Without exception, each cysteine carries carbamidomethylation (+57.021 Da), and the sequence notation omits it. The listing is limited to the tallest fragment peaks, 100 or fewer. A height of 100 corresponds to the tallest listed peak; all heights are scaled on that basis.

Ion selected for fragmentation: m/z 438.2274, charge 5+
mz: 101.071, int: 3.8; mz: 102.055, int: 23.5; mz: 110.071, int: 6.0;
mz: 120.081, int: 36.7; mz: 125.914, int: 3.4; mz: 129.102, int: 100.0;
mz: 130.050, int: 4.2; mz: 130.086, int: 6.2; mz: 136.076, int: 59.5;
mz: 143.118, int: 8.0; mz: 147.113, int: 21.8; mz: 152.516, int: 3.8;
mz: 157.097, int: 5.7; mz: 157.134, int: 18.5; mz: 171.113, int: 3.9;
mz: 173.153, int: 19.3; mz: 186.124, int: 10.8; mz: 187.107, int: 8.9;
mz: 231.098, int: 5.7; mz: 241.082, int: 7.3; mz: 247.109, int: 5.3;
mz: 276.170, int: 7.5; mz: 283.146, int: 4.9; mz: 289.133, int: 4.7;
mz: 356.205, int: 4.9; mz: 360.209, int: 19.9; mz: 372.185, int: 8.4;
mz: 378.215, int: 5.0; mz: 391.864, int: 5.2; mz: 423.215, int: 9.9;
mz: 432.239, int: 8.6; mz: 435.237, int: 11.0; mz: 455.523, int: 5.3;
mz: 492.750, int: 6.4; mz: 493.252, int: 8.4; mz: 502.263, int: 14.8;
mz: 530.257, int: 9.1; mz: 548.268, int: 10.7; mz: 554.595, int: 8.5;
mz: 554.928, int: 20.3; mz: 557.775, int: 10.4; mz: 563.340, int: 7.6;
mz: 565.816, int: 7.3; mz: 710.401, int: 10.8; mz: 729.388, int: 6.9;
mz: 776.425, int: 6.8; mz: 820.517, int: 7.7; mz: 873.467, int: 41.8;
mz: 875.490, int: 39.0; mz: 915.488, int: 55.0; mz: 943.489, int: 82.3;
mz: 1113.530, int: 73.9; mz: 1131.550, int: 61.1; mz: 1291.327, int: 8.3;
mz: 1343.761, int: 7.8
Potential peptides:
  GKESQAKDVIEEYFKCKK (secure)
Formula: C96H155N25O31S
Theoretical neutral mass: 2186.1042 Da
Matched intensity: 68%
Bond coverage: 10 of 17
From protein: Small ribosomal subunit protein eS12 (Rps12, P63323)
Annotated peaks:
* 129.10 = y1-H2O
* 943.49 = b9
* 1113.53 = y8-H2O
* 1131.55 = y8
* 136.08 = Imm-Y
* 915.49 = a9
* 873.47 = y6
* 120.08 = Imm-F
* 102.06 = Imm-E
* 147.11 = y1
* 502.26 = a5
* 435.24 = y3
* 186.12 = b2
* 710.40 = y5
* 530.26 = b5
* 563.34 = y4
* 276.17 = int FK
* 729.39 = b7
* 492.75 = y7-H2O²⁺
* 130.09 = y1-NH3
* 289.13 = int KC
* 101.07 = Imm-Q

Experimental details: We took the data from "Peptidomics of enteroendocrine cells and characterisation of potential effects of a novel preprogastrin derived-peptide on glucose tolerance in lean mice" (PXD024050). Taxonomy: Mus musculus. Protease: none. These spectra were measured on Q Exactive.